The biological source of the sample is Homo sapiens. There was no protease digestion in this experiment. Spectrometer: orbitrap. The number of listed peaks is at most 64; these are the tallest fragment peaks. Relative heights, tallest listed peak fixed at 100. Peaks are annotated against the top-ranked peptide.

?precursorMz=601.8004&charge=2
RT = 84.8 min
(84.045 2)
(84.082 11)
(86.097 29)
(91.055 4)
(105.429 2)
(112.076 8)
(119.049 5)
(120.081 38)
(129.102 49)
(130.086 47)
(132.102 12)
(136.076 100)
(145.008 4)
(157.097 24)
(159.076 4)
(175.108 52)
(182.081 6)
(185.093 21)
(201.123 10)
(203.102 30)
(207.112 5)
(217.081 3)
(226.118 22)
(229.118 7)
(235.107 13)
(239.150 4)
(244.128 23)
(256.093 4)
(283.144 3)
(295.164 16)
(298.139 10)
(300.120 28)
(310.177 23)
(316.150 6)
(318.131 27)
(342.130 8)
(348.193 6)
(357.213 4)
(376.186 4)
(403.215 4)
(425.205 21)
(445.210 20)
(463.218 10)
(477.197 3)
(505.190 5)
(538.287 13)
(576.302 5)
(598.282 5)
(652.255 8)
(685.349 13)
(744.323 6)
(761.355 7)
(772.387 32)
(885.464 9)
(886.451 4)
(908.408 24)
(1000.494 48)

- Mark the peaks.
  y1 +Y	182.08
y2 +K	310.18
y3 +D	425.21
y4 +L	538.29
y5 +F	685.35
y6 +S	772.39
y7 +L	885.46
y8 +D	1000.49
b2 +TT	203.10
b3 +D	318.13
b2-18	185.09
b3-18	300.12
a2	175.11
internal-LS	201.12
internal-SF-28	207.11
internal-TD	217.08
internal-DL	229.12
internal-SF	235.11
internal-DK	244.13
internal-DLS-18	298.14
internal-DLS	316.15
internal-LSF	348.19
internal-LDK	357.21
internal-FLD	376.19
internal-DLSF	463.22
imm(K-17)	84.08
imm(L/I)	86.10
imm(F)	120.08
imm(Y)	136.08

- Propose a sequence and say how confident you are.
  * TTDLSFLDKY - 99%

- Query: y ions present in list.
  y1, y2, y3, y4, y5, y6, y7 and y8.

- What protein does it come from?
  Ubiquitin-like modifier-activating enzyme 6 (UBA6, A0AVT1), residues 145 to 154.

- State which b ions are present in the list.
  b2 and b3.